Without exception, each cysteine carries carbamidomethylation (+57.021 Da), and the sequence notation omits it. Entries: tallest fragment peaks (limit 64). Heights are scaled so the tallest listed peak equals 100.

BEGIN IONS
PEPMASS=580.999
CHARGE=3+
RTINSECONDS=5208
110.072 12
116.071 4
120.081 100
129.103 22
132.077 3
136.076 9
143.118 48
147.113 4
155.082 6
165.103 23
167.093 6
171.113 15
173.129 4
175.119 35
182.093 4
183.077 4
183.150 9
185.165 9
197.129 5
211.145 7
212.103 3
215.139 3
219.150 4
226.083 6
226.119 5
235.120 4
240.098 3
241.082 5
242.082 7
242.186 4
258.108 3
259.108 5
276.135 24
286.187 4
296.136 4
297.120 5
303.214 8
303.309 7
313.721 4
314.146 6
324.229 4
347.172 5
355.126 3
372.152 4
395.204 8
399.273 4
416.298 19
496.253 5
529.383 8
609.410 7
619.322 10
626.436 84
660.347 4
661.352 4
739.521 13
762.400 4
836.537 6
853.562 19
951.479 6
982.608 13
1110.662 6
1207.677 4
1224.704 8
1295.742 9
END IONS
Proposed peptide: AVFQANQENLPILKR, 0.99
Modified residues: none | Chemical formula: C78H129N23O22 | Explained intensity: 69% | Cleavages seen: 12 of 14 | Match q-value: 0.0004 | Protein's organism: Mus musculus | Neutral mass: 1739.975 Da
Annotation: {"175.12": "y1", "303.21": "y2", "416.30": "y3", "529.38": "y4", "626.44": "y5", "313.72": "y5(2+)", "739.52": "y6", "853.56": "y7", "982.61": "y8", "1110.66": "y9", "1224.70": "y10", "1295.74": "y11", "171.11": "b2", "286.19": "y2-NH3", "399.27": "y3-NH3", "609.41": "y5-NH3", "836.54": "y7-NH3", "1207.68": "y10-NH3", "143.12": "a2", "183.15": "internal LP-CO", "211.15": "internal LP", "240.10": "internal QE-H2O", "242.19": "internal LK", "258.11": "internal QE", "276.14": "internal FQ", "314.15": "internal QAN", "324.23": "internal LPI", "347.17": "internal FQA", "372.15": "internal NQE", "120.08": "imm. F"}

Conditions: The sample was taken from Mus musculus. Proteomic comparison of isolated lung alveolar type 2 cells from postnatal day 21 mice. Mice carry the surfactant protein C I73T knock-in mutation, with or without AT2-specific Emc3 deletion, and are compared with controls. The aim is to see how Emc3 loss changes the proteome altered by the mutation. Experimental condition: strain: C57BL/6J; material: isolated lung alveolar type 2 cells; genotype: wild type (WT/CreERT). Protease used: trypsin. Acquired on Q Exactive HF with HCD.